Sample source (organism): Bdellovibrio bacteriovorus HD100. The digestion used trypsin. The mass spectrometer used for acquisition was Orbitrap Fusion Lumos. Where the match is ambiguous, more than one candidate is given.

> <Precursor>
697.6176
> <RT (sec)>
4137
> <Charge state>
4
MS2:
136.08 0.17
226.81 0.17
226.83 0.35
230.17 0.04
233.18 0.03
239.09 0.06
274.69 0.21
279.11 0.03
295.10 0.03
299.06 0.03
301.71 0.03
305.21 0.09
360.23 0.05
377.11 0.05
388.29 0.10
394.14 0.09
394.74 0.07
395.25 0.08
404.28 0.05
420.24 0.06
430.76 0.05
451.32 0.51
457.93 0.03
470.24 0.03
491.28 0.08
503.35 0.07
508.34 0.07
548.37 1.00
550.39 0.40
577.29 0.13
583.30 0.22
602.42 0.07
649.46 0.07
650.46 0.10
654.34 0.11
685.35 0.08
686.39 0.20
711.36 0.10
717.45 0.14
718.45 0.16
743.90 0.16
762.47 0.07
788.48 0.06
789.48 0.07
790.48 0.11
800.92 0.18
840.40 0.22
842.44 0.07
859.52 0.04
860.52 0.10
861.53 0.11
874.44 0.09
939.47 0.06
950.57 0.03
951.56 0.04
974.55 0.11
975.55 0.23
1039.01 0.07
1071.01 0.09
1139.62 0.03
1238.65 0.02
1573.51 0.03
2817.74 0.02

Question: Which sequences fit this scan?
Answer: (+304.21)-DAYGEVK(+304.21)DNM(+15.99)FMDVPK(+304.21) (confidence 90%) or (+304.21)-DAYGEVK(+304.21)DNMFM(+15.99)DVPK(+304.21) (confidence 10%)
The fragments leave the site open.

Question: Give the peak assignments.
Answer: 548.37 [y2] | 451.32 [y1] | 840.40 [b5] | 274.69 [y2^2] | 686.39 [b7^2] | 800.92 [b9^2] | 136.08 [imm. Y] | 743.90 [b8^2] | 654.34 [b3] | 711.36 [b4] | 874.44 [b10^2] | 394.14 [internal FMD] | 305.21 [intact tag] | 1071.01 [b13^2] | 491.28 [b2] | 762.47 [y4] | 939.47 [b6] | 420.24 [b1] | 377.11 [internal DNM(+15.99)] | 279.11 [internal FM]
Likely co-fragmented peptide: (+304.21)-VVVDAADYNDAVVK(+304.21) [z=3] - 503.35 [b2] | 550.39 [y2] | 602.42 [b3] | 649.46 [y3] | 717.45 [b4] | 788.48 [b5] | 859.52 [b6] | 974.55 [b7]